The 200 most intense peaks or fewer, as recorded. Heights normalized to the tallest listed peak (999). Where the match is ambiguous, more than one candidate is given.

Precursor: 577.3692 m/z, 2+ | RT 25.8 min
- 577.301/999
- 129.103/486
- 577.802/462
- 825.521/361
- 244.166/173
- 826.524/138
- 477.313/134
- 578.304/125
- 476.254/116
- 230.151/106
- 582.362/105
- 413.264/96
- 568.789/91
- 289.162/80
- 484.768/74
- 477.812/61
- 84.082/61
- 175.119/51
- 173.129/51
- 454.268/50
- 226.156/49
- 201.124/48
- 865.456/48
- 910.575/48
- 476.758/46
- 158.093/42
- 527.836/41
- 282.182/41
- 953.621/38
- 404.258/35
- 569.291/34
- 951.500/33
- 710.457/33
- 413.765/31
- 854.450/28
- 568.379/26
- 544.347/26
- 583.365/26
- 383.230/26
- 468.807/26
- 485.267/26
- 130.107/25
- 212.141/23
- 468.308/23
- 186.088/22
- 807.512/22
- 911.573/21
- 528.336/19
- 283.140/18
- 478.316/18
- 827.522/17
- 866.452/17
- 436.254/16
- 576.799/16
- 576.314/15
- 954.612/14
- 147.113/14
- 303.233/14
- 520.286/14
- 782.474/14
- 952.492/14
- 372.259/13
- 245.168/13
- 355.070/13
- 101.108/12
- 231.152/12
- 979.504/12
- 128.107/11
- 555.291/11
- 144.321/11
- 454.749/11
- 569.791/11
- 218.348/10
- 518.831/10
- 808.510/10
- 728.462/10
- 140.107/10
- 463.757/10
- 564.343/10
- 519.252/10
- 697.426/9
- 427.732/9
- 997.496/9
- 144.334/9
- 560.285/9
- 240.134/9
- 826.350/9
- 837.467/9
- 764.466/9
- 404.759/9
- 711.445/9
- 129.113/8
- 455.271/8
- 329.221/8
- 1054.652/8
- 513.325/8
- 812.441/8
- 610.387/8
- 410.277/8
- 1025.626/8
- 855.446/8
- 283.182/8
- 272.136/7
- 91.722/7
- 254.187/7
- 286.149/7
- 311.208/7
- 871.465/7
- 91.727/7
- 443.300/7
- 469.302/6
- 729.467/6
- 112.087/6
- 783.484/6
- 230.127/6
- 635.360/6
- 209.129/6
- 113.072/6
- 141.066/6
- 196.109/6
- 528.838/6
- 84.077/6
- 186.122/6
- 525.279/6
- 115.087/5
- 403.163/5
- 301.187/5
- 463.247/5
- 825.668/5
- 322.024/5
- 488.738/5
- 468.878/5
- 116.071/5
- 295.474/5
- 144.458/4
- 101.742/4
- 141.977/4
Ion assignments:
m/z 84.082: imm K-NH3
m/z 101.108: imm K
m/z 129.103: y(1)-H2O
m/z 130.107: y(1)-H2O M+1
m/z 147.113: y(1)
m/z 173.129: a(2)
m/z 201.124: b(2)
m/z 226.156: y(2)-H2O
m/z 244.166: y(2)
m/z 245.168: y(2) M+1
m/z 301.187: int TAK
m/z 311.208: b(3)-H2O
m/z 329.221: b(3)
m/z 372.259: y(3)
m/z 383.230: b(7)-NH3(2+)
m/z 404.258: y(7)-H2O(2+)
m/z 404.759: y(7)-H2O(2+) M+1
m/z 410.277: int KPK[Propionyl]
m/z 413.264: y(7)(2+)
m/z 413.765: y(7)(2+) M+1
m/z 443.300: y(4)
m/z 454.268: int PK[Propionyl]TA
m/z 455.271: int PK[Propionyl]TA M+1
m/z 468.308: y(8)-H2O(2+)
m/z 468.807: y(8)-NH3(2+)
m/z 477.313: y(8)(2+)
m/z 477.812: y(8)(2+) M+1
m/z 478.316: y(8)(2+) M+2
m/z 518.831: y(9)-H2O(2+)
m/z 527.836: y(9)(2+)
m/z 528.336: y(9)(2+) M+1
m/z 528.838: y(9)(2+) M+2
m/z 544.347: y(5)
m/z 582.362: int PK[Propionyl]TAK
m/z 583.365: int PK[Propionyl]TAK M+1
m/z 610.387: b(5)
m/z 710.457: y(6)-H2O
m/z 711.445: b(6)
m/z 728.462: y(6)
m/z 729.467: y(6) M+1
m/z 764.466: b(7)-H2O
m/z 782.474: b(7)
m/z 783.484: b(7) M+1
m/z 807.512: y(7)-H2O
m/z 808.510: y(7)-H2O M+1
m/z 825.521: y(7)
m/z 826.524: y(7) M+1
m/z 827.522: y(7) M+2
m/z 910.575: b(8)
m/z 911.573: b(8) M+1
m/z 953.621: y(8)
m/z 1054.652: y(9)
Ranking:
1) VTKPK[Propionyl]TAKPK, very likely
Formula: C53H96N14O14
Calculated mass: 1152.7230 Da
Bond coverage: 9 of 9
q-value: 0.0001
Source protein: Histone H1.1 (H1-1, Q02539)
Position in protein: 199-208
Organism: Homo sapiens
Neutral mass: 1152.724 Da
Order not shown by the fragments: none

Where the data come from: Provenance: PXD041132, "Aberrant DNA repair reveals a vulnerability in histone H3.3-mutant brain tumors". The sample originates from Homo sapiens. Sample details: strain: U2OS; material: cells (histone gel bands from total extract). Digested with trypsin. Recorded with HCD fragmentation (instrument: Q Exactive HF).